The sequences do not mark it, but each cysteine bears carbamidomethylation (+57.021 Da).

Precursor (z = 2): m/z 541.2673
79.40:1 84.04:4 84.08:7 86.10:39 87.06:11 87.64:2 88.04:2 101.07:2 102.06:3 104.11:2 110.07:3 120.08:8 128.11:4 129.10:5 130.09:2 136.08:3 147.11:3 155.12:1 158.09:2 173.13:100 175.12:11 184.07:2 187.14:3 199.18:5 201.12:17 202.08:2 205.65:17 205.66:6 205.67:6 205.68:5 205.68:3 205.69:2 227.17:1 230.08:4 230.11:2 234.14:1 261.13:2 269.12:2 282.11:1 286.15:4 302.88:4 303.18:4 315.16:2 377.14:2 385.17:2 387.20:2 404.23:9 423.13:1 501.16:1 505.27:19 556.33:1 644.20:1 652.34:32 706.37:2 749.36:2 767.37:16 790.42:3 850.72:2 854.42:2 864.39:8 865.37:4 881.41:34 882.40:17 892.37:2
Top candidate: SLNDFTTQR (confidence 99%)
Chemical formula: C45H72N14O17; Mass error: +0.1 ppm; Bond coverage: 7 of 8; Protein: Myosin-6 (Myh6, Q02566); Taxon: Mus musculus; Neutral mass: 1080.520 Da
Ion assignments:
y1	175.12
y2	303.18
y3	404.23
y4	505.27
y5	652.34
y6	767.37
y7	881.41
b2	201.12
b3	315.16
y1-NH3	158.09
y2-NH3	286.15
y3-NH3	387.20
y6-H2O	749.36
y7-NH3	864.39
a2	173.13
int. ND-CO	202.08
int. ND	230.08
int. TQ	230.11
int. NDF	377.14
immonium Q-NH3	84.04
immonium L/I	86.10
immonium N	87.06
immonium D	88.04
immonium Q	101.07
immonium F	120.08

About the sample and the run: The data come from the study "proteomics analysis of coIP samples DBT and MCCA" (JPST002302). Sample from Mus musculus. Sample conditions: treatment: IgG control pull-down. Protease: trypsin. The peptide ions were fragmented by HCD; the mass spectrometer was Q Exactive.